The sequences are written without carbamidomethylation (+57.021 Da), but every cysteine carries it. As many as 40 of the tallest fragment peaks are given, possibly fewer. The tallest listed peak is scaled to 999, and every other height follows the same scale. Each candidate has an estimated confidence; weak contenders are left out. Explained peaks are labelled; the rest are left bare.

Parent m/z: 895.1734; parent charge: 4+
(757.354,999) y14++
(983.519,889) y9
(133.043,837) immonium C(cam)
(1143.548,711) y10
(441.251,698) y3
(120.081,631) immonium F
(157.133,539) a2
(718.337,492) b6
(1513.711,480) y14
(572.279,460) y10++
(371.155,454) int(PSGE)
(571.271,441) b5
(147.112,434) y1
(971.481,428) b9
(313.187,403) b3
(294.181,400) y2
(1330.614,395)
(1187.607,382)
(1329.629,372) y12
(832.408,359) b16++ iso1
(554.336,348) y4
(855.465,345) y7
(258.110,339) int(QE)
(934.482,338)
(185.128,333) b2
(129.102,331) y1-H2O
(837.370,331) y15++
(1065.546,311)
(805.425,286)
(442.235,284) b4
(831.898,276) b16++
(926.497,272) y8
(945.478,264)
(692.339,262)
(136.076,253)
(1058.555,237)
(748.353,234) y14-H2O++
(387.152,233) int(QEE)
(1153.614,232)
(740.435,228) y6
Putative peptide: AIQEEFPGVPSHLDAAIECPSGECGADSVIFFK - 99%
Molecular formula: C158H237N39O52S2; Calculated mass: 3576.6541 Da; Precursor mass error: +2.9 ppm; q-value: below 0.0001; Measured neutral mass: 3576.664 Da

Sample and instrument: Sample source (organism): Scophthalmus maximus. The sample: material: liver lipid droplets; time: 48 hours post-injection; treatment: PBS injection (control). Cleaved with trypsin. Which instrument and fragmentation? Q Exactive HF and HCD.